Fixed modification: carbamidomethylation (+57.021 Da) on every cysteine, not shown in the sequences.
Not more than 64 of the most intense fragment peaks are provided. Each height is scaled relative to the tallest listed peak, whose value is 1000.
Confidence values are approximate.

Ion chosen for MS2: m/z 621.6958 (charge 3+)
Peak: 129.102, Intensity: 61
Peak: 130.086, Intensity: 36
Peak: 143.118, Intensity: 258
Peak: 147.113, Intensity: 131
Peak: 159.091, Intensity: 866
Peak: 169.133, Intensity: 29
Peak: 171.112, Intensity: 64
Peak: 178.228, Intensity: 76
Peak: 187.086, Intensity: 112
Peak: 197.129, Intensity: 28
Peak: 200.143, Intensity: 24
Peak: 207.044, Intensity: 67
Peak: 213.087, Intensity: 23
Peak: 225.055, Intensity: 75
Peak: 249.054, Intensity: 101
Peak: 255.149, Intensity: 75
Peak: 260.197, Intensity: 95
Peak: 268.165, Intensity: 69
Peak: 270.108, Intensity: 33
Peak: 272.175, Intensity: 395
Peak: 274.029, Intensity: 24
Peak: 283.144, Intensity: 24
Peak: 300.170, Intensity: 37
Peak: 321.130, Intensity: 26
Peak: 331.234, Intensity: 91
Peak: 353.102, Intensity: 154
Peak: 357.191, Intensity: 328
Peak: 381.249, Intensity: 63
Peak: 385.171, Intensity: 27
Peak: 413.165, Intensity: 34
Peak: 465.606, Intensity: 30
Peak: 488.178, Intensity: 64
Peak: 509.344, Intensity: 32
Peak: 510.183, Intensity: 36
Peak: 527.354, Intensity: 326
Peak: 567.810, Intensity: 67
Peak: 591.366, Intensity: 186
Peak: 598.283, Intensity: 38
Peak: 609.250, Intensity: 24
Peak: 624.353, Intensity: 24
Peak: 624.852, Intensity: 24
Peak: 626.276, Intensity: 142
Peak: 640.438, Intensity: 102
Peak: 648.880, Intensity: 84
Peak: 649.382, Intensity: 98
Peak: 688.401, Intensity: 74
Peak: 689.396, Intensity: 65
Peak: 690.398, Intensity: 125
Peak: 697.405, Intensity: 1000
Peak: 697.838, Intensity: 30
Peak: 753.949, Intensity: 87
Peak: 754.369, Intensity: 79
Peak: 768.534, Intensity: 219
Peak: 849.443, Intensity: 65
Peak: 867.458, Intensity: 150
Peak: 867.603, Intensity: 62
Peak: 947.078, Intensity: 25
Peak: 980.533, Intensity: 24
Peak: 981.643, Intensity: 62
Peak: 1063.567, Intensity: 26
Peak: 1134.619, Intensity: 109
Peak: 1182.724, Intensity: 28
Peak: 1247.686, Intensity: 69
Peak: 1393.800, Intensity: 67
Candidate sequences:
1) GIWIPDGE[+14.0157]NVKIPVAIK 0.85
Chemical formula: C88H143N21O23; Theoretical neutral mass: 1862.0666 Da; Mass error: -0.5 ppm; Bonds covered: 13 of 16; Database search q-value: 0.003; Protein: Receptor tyrosine-protein kinase erbB-2 (ERBB2, P04626); Protein positions: 737-753; Order taken from the database: G1-I2, G7-E8, P13-V14
Matched peaks: y13++ 697.41 | Imm-W 159.09 | internal IW-CO 272.18 | b3 357.19 | y5 527.35 | a2 143.12 | y7 768.53 | y11++ 591.37 | internal PDGE[+14.0157]NV 626.28 | y1 147.11 | y6 640.44 | y12++ iso1 649.38 | y2 260.20 | y3 331.23 | y14++ 753.95 | y12++ 648.88 | y13-H2O++ 688.40 | internal PVA 268.17 | y13 1393.80 | b2 171.11 | internal IPVA 381.25 | y9 981.64 | y8 867.60 | y1-H2O 129.10 | internal IW 300.17 | y1-NH3 130.09 | internal PDGE[+14.0157] 413.17 | internal PDG 270.11 | internal PV-CO 169.13 | internal PV 197.13 | internal PD 213.09

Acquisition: The biological material was derived from Homo sapiens. Sample details: material: ErbB2 immunoprecipitate, gel band. Digestion of the proteins employed trypsin. Instrument: Orbitrap Fusion; fragmentation: HCD.